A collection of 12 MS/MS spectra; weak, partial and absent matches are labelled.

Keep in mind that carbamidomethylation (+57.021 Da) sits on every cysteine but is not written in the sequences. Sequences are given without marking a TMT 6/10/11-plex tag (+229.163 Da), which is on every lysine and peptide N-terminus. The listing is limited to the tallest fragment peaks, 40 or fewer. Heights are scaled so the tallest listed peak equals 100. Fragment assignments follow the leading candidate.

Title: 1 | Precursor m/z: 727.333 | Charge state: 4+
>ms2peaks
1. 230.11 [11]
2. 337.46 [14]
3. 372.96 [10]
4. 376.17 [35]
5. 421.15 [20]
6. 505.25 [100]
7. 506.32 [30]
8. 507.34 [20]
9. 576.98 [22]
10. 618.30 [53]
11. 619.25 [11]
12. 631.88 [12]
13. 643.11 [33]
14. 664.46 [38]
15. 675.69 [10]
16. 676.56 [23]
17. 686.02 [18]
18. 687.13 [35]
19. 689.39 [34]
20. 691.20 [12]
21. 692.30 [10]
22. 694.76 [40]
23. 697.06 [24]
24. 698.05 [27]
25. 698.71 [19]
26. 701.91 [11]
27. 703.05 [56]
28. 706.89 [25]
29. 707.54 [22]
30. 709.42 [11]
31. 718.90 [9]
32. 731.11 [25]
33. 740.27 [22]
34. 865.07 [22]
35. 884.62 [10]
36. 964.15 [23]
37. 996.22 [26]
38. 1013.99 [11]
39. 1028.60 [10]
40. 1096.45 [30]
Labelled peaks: 376.17 = y1 | 421.15 = b6-H3PO4++ | 505.25 = y2 | 506.32 = y2 13C | 618.30 = y3 | 619.25 = y3 13C | 643.11 = b10-H3PO4++ | 664.46 = b16-H3PO4+++ | 689.39 = y4 | 697.06 = b16+++ | 703.05 = prec-H3PO4++++ | 865.07 = b14-H3PO4++
First choice: RESVAS(+79.97)GDDRAEEDM(+15.99)DEAIEK - 0.85; RES(+79.97)VASGDDRAEEDM(+15.99)DEAIEK - 0.15

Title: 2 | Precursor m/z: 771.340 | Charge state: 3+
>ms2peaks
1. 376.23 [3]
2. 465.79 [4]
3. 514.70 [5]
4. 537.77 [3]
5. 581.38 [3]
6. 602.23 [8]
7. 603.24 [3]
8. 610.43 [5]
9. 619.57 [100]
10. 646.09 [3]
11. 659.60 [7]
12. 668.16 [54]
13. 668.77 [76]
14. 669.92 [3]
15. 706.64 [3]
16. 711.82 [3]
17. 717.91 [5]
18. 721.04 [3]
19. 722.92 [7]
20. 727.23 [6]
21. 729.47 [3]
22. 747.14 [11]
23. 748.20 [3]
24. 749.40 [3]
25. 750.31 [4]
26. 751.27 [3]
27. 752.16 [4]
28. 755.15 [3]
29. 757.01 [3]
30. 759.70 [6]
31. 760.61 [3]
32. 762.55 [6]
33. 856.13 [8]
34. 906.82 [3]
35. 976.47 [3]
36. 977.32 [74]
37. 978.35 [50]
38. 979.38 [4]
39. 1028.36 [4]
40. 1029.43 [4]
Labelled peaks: none
First choice: none found

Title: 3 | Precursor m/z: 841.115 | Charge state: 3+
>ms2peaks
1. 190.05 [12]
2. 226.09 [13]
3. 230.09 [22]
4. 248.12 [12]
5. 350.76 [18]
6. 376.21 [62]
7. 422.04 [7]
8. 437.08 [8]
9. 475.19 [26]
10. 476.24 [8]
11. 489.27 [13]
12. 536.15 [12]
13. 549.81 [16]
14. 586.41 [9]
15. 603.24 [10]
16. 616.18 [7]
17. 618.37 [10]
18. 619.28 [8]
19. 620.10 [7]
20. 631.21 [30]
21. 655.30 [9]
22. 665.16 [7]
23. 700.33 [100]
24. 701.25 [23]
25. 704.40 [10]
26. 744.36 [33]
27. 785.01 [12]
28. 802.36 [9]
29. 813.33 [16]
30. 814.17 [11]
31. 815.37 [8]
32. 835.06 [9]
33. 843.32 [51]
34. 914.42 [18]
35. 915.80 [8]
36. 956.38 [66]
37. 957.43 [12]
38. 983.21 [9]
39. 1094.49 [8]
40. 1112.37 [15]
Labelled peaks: 230.09 = b2++ | 350.76 = y4++ | 376.21 = y1 | 422.04 = b6++ | 475.19 = y2 | 476.24 = y2 13C | 603.24 = y3 | 631.21 = b4 | 700.33 = y4 | 701.25 = y4 13C | 744.36 = b5 | 813.33 = y5 | 814.17 = y5 13C | 835.06 = prec-H2O+++ | 843.32 = b6 | 914.42 = y6 | 956.38 = b7 | 957.43 = b7 13C | 983.21 = y17-H3PO4++ | 1112.37 = b9-H3PO4
First choice: DNGDLVLSS(+79.97)PSNVTLPQVK - 0.75; DNGDLVLSSPS(+79.97)NVTLPQVK - 0.15; DNGDLVLS(+79.97)SPSNVTLPQVK - 0.10

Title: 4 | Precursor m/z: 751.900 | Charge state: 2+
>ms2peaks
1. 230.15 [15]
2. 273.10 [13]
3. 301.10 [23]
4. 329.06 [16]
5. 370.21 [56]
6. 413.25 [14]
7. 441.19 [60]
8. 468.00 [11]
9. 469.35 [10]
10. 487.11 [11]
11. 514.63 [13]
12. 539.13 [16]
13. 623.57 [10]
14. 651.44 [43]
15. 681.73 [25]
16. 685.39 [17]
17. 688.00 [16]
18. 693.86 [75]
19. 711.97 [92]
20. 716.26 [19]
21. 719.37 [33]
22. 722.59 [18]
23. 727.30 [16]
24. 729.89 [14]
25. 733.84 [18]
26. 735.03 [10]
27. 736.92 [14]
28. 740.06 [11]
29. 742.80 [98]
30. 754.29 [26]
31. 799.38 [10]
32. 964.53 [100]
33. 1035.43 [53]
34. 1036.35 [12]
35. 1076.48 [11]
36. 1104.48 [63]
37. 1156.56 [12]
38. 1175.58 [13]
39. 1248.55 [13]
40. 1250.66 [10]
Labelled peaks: 273.10 = a1 | 301.10 = b1 | 329.06 = y3 | 370.21 = b2-H3PO4 | 441.19 = b3-H3PO4 | 468.00 = b2 | 487.11 = y5 | 539.13 = b3 | 651.44 = b5-H3PO4 | 742.80 = prec-H2O++ | 754.29 = y8 | 964.53 = y10 | 1035.43 = y11 | 1036.35 = y11 13C | 1076.48 = b10-H3PO4 | 1104.48 = y12-H3PO4 | 1156.56 = b10-H2O
First choice: AS(+79.97)APLPGLSAPGR - 0.99

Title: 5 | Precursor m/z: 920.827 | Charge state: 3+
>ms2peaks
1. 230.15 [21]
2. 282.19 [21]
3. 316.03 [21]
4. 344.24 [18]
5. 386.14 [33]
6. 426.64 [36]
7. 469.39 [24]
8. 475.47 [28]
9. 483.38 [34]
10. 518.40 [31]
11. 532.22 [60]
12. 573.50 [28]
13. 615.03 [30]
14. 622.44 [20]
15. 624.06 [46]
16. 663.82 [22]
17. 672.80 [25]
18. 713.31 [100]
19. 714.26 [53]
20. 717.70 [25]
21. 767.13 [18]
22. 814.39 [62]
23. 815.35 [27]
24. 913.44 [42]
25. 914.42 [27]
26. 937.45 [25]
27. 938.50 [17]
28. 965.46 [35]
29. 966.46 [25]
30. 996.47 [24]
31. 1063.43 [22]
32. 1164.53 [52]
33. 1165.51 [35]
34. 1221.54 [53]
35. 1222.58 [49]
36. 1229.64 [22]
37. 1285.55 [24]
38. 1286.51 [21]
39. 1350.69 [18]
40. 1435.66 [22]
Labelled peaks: none
First choice: unknown

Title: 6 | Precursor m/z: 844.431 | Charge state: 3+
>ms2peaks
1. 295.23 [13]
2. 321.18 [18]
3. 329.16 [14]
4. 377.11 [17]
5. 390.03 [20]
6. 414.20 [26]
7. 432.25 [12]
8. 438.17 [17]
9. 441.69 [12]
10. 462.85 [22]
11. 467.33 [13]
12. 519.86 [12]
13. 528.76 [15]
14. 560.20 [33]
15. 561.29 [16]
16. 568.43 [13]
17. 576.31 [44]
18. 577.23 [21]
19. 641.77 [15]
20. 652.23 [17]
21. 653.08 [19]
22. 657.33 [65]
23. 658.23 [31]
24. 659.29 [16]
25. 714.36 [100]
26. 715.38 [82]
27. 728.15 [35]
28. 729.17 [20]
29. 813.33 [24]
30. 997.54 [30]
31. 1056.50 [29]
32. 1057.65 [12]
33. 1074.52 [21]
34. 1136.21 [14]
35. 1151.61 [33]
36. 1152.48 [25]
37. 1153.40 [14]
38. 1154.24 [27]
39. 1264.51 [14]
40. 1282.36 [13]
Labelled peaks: 329.16 = y4++ | 414.20 = b2 | 519.86 = b8++ | 560.20 = y3 | 561.29 = y3 13C | 576.31 = y10++ | 641.77 = b11-H3PO4++ | 657.33 = y4 | 658.23 = y4 13C | 714.36 = y5 | 813.33 = y6 | 997.54 = y8 | 1151.61 = y10 | 1152.48 = y10 13C
First choice: ALSGTS(+79.97)PDDVQPGPSVGPPSK - 0.95

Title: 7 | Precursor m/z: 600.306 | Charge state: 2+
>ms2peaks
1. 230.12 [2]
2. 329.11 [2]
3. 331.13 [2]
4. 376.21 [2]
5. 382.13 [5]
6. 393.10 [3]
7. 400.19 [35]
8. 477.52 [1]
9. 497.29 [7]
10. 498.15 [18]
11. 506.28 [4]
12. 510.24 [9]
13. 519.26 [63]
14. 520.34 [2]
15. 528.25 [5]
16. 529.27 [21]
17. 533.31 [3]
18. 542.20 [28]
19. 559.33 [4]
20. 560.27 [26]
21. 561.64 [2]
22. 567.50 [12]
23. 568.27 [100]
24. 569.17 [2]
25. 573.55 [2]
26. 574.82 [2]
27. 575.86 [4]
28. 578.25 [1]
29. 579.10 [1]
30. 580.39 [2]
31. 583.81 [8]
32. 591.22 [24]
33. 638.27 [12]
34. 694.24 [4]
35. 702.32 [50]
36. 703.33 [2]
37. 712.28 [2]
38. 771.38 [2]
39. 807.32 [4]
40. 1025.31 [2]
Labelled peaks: 331.13 = b1 | 393.10 = y3 | 400.19 = b2-H3PO4 | 497.29 = b3-H3PO4 | 498.15 = b2 | 506.28 = y4 | 591.22 = prec-H2O++ | 694.24 = b4 | 702.32 = y6 | 703.33 = y6 13C | 771.38 = y7-H3PO4 | 807.32 = b5
First choice: TS(+79.97)PVIM(+15.99)AR - 0.99

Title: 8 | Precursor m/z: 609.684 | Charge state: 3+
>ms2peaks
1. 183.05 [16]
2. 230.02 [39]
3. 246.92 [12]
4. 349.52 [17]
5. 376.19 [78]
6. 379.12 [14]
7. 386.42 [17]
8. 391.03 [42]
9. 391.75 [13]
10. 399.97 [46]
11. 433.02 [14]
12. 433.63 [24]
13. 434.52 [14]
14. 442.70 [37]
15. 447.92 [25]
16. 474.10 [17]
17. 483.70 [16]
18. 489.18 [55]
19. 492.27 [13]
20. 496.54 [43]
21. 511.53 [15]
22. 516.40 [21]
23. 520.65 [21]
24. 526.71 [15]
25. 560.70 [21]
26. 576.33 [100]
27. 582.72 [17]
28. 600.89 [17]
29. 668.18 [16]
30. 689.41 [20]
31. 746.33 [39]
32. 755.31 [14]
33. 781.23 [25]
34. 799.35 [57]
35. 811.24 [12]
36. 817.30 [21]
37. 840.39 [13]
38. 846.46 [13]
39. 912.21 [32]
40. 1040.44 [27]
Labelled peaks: 376.19 = y1 | 399.97 = b7-H3PO4++ | 489.18 = y2 | 492.27 = b9-H3PO4++ | 496.54 = b8-H2O++ | 516.40 = y8++ or b4 | 520.65 = b10-H3PO4++ | 560.70 = b10-H2O++ | 576.33 = y3 | 689.41 = y4 | 746.33 = y5 | 799.35 = b7-H3PO4 or y6-H2O | 817.30 = y6 | 1040.44 = b10-H3PO4
First choice: AGASIS(+79.97)TLAGLSLK - 0.65; AGAS(+79.97)ISTLAGLSLK - 0.30; AGASIST(+79.97)LAGLSLK - 0.05

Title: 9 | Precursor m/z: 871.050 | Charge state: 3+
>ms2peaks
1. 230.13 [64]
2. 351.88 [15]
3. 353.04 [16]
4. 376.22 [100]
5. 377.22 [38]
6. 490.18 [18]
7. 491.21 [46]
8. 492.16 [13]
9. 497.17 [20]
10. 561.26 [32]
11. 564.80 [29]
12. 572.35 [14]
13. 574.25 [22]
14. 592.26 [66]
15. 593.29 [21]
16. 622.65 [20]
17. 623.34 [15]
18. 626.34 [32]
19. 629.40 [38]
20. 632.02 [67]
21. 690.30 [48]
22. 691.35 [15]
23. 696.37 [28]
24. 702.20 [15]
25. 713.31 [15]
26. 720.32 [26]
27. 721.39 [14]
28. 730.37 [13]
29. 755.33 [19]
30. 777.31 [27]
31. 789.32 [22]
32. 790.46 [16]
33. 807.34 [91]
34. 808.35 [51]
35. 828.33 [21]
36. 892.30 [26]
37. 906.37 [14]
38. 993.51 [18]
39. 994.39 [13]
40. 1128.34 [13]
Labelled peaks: 376.22 = y1 | 490.18 = b2 | 491.21 = y2 | 492.16 = y2 13C | 497.17 = y7++ | 561.26 = b3 | 574.25 = y3-H2O or b9-H3PO4++ | 592.26 = y3 | 593.29 = y3 13C | 623.34 = b9++ | 626.34 = y9++ | 632.02 = b10-H3PO4++ | 690.30 = b4 | 691.35 = b4 13C | 696.37 = b11-H3PO4++ | 720.32 = y4 | 721.39 = y4 13C | 777.31 = b5 | 789.32 = y5-H2O | 807.34 = y5 | 808.35 = y5 13C | 892.30 = b6 | 906.37 = y6 | 993.51 = y7 | 994.39 = y7 13C
First choice: M(+15.99)LAESDES(+79.97)GDEESVSQTDK - 0.90; M(+15.99)LAES(+79.97)DESGDEESVSQTDK - 0.05

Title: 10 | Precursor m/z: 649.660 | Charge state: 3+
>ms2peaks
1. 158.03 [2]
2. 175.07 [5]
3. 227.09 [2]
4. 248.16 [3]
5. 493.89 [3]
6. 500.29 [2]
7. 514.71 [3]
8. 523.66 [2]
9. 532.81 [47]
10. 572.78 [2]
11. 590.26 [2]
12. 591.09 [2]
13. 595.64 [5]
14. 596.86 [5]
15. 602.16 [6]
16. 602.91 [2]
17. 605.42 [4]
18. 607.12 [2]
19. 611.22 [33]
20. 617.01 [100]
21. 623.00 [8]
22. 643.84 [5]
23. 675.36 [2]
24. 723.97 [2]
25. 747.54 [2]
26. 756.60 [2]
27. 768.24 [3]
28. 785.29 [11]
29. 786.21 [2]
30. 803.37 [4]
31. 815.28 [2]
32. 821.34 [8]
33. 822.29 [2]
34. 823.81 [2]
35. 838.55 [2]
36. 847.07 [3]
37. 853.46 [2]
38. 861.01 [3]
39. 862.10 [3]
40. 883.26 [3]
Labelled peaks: 175.07 = y1 | 514.71 = b7-H3PO4++ | 532.81 = y9++ | 617.01 = prec-H3PO4+++ | 643.84 = prec-H2O+++ | 675.36 = y12-H3PO4++ | 768.24 = b4 | 785.29 = b5-H3PO4 | 786.21 = b5-H3PO4 13C | 803.37 = y7-H2O | 821.34 = y7 | 822.29 = y7 13C | 883.26 = b5
First choice: RNS(+79.97)TDSRPVSVTYR - 0.70; RNST(+79.97)DSRPVSVTYR - 0.15; RNSTDS(+79.97)RPVSVTYR - 0.10

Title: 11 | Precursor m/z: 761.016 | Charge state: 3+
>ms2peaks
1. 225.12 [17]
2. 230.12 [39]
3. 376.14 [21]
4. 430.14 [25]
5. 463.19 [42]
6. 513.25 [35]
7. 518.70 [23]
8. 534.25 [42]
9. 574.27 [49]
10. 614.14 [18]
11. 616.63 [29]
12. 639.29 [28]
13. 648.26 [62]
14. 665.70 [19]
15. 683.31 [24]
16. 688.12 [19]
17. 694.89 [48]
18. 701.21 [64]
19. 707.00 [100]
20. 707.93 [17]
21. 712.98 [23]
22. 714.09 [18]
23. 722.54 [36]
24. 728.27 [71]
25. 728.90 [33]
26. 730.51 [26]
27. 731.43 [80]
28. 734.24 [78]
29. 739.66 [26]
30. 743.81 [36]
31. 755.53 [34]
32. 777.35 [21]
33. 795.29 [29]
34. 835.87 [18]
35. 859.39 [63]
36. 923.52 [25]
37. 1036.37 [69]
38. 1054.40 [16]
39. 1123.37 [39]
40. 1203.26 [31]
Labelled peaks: 376.14 = y1 | 430.14 = b2 | 463.19 = y2 | 513.25 = b3-H3PO4 | 518.70 = b8-H3PO4++ | 534.25 = y3 | 574.27 = y8++ | 648.26 = y4 | 694.89 = b11-H3PO4++ | 728.27 = prec-H3PO4+++ | 734.24 = y11++ | 743.81 = b11++ | 777.35 = y5-H2O | 795.29 = y5 | 835.87 = y13++ | 923.52 = y6 | 1036.37 = b8-H3PO4 | 1123.37 = b9-H3PO4
First choice: AET(+79.97)FGGFDSHQM(+15.99)NASK - 0.95

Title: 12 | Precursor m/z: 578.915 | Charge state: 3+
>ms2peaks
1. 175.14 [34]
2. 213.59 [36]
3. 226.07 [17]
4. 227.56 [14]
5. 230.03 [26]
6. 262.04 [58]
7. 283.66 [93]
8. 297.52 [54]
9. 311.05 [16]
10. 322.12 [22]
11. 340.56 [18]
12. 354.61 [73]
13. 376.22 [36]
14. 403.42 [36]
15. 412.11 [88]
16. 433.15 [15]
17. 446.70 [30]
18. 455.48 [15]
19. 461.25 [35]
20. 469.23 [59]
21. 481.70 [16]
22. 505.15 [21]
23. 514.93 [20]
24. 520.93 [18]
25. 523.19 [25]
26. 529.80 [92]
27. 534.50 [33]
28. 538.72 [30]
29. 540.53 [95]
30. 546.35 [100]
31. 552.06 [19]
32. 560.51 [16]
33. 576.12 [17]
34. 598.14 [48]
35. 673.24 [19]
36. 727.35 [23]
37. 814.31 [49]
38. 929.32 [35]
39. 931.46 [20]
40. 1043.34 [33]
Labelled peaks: 175.14 = y1 | 262.04 = b3-H3PO4++ | 297.52 = b4-H3PO4++ | 311.05 = b3++ | 322.12 = y2 | 354.61 = b5-H3PO4++ | 412.11 = b6-H3PO4++ | 461.25 = b6++ | 469.23 = y3 | 505.15 = b7++ | 523.19 = b3-H3PO4 | 546.35 = prec-H3PO4+++ | 598.14 = y4 | 727.35 = y5 | 814.31 = y6 | 929.32 = y7 | 1043.34 = y8
First choice: S(+79.97)HSANDSEEFFR - 0.55; SHS(+79.97)ANDSEEFFR - 0.45

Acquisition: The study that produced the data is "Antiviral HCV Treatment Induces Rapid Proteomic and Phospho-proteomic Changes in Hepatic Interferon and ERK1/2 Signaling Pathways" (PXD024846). Material from Homo sapiens was analysed. Lysates reduced, alkylated, methanol/chloroform precipitated, LysC/trypsin digested, TMT10plex labelled, pooled; Fe-NTA phosphopeptide enrichment; nanoLC C18 Orbitrap, SPS-MS3 (HCD) and a second HCD-MS2 ion-trap analysis. Mass spectrometer: Orbitrap Fusion. Fragment m/z values are accurate only to about 0.5.